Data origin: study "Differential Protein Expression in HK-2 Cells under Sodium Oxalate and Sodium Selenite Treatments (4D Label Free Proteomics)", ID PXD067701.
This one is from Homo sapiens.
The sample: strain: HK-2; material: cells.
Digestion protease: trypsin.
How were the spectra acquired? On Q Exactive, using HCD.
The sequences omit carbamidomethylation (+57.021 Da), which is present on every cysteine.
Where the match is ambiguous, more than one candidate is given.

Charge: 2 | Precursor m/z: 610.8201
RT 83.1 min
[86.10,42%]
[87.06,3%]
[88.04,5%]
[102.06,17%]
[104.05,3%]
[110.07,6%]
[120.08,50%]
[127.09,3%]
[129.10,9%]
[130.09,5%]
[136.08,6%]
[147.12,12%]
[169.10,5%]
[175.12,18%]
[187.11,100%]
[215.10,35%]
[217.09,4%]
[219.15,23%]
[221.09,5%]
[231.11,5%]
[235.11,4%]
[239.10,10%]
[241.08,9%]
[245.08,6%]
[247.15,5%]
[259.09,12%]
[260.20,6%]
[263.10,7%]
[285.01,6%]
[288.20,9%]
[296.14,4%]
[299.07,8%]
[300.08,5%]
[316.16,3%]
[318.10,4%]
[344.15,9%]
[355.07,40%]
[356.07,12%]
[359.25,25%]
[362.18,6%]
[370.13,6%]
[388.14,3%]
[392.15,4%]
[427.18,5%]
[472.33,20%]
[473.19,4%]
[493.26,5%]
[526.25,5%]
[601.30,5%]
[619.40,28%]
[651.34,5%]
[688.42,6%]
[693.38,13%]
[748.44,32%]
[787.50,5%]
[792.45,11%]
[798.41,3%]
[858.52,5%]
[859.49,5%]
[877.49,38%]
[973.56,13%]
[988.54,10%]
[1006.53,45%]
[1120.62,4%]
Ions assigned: 175.12 y(1); 288.20 y(2); 359.25 y(3); 472.33 y(4); 619.40 y(5); 748.44 y(6); 877.49 y(7); 1006.53 y(8); 215.10 b(2); 344.15 b(3); 473.19 b(4); 88.04 a(1); 187.11 a(2); 316.16 a(3); 241.08 int. EE-H2O; 259.09 int. EE; 86.10 imm(L/I); 102.06 imm(E); 120.08 imm(F)
Putative peptide: DVEEEFLALR (confidence 99%)
Calculated monoisotopic mass: 1219.6085 Da | Share of listed intensity explained: 61% | Bonds covered: 8 of 9 | Protein's organism: Homo sapiens | Measured neutral mass: 1219.626 Da | Termini: one end was not made by the enzyme | Order not shown by the fragments: D1-V2